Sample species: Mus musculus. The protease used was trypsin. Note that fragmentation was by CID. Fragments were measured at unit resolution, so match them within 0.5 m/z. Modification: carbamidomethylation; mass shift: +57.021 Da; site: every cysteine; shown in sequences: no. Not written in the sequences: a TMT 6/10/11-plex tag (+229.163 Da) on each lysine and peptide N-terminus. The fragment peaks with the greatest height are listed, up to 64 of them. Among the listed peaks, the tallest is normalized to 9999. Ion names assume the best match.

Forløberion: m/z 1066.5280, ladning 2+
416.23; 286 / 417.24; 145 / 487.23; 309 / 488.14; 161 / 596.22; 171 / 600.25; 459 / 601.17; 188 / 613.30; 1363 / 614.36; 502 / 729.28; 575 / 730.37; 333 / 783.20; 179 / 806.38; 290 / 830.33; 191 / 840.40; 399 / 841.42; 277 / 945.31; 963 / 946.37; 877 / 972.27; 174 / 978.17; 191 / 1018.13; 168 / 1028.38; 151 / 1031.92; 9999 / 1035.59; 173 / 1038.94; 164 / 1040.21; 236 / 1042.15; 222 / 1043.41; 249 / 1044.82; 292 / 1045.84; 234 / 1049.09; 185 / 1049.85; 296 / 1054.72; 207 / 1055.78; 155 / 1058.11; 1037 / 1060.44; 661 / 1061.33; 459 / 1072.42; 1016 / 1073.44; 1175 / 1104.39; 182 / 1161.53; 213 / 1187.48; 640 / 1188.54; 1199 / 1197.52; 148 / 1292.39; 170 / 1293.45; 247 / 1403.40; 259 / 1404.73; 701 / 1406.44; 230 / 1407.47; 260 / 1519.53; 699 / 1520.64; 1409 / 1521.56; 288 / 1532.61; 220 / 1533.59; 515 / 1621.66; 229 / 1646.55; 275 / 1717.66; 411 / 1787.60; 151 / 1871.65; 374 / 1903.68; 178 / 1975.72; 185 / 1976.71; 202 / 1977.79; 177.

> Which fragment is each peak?
613.30: y6; 840.40: y9 +GGI; 1072.42: y11 +TM; 1187.48: y12 +D; 1532.61: y15 +ETD; 416.23: b2 +GE; 487.23: b3 +A; 600.25: b4 +I; 729.28: b5 +E; 830.33: b6 +T; 945.31: b7 +D; 1060.44: b8 +D; 1161.53: b9 +T; 1406.44: b12 +MGG; 1519.53: b13 +I; 1043.41: b8-17; 601.17: b4 M+1; 614.36: y6 M+1; 730.37: b5 M+1; 841.42: y9 M+1; 1061.33: b8 M+1

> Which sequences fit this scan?
GEAIETDDTMGGIPAVNGR
Confidence in the match: 99%